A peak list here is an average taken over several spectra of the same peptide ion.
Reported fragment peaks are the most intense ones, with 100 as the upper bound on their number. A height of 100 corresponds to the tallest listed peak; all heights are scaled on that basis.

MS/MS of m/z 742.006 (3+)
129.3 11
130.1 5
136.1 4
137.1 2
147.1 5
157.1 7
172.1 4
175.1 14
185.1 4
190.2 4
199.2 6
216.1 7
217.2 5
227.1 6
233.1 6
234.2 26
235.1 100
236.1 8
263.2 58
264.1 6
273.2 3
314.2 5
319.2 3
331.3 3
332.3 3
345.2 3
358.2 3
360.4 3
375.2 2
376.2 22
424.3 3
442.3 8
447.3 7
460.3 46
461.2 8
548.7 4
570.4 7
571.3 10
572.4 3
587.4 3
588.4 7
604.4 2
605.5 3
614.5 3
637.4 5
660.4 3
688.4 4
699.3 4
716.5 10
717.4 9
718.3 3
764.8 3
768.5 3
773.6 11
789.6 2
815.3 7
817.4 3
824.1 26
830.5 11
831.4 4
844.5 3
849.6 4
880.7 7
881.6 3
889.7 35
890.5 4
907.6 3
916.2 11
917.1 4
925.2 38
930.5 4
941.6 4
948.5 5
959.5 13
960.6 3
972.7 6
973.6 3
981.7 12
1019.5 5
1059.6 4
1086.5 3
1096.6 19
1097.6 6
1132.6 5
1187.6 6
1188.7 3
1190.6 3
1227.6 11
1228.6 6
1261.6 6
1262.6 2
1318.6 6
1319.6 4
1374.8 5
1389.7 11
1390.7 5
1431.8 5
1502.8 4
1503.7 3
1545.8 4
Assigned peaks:
235.1 a2
263.2 b2
460.3 y4
925.2 y16^2
889.7 y15^2
824.1 y14^2
234.2 y2
376.2 b3
1096.6 y9
959.5 y8
981.7 y17^2
1227.6 y10
773.6 y13^2
830.5 y7
129.3 y1-18
916.2 y16-18^2
571.3 y5-17
716.5 y12^2
717.4 y6
461.2 y4+i
442.3 y4-18
588.4 y5
447.3 b4
570.4 y5-18
1097.6 y9+i
1228.6 y10+i
147.1 y1
1374.8 y11
1431.8 y12
831.4 y7+i
1545.8 y13
941.6 y8-18
699.3 y6-18
718.3 y6+i
345.2 y3-18
614.5 y10^2
960.6 y8+i
572.4 y5-17+i
358.2 b3-18
Peptide matches:
1. DFLAMTNGFMHELEQPESK (confident)
Explained intensity: 68%
Cleavages seen: 16 of 18
Residues whose order the peaks leave open: D1-F2, P16-E17

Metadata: The sample was sourced from Zea mays. Fragmentation was carried out by HCD. Expect fragment mass errors of up to 0.5 m/z.